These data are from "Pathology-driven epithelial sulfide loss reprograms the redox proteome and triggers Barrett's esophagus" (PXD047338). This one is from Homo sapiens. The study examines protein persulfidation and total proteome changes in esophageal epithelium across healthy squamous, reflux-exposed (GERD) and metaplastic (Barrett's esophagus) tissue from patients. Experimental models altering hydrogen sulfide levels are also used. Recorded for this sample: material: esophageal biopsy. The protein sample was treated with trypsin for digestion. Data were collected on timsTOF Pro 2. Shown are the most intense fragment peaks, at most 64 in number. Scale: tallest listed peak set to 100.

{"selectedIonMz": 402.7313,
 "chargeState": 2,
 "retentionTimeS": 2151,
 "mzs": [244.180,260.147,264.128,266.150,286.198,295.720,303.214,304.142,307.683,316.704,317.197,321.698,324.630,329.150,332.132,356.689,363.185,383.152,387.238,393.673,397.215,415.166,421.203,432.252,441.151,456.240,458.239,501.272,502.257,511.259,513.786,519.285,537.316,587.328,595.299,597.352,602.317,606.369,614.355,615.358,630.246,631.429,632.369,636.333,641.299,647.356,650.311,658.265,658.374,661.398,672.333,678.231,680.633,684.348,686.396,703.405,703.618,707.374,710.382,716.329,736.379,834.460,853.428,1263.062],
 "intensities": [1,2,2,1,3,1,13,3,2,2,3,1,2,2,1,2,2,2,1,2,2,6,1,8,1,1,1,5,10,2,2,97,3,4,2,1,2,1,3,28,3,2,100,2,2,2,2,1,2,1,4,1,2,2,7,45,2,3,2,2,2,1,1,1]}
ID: TALSEKR - secure, 99%
Chemical formula: C33H61N11O12
Precursor mass error: -2.6 ppm
Cleavages seen: 5 of 6
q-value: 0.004
From protein: Prelamin-A/C (LMNA, P02545)
Residues: 150-156
Protein's organism: Homo sapiens
Precursor neutral mass: 803.448 Da
Termini: one end was not made by the enzyme
Order not fixed by the main ion series: K6-R7
Peak labels: y2 = 303.214; y3 = 432.252; y4 = 519.285; y4(2+) = 260.147; y5 = 632.369; y6 = 703.405; y4-H2O = 501.272; y5-H2O = 614.355; y5-H2O(2+) = 307.683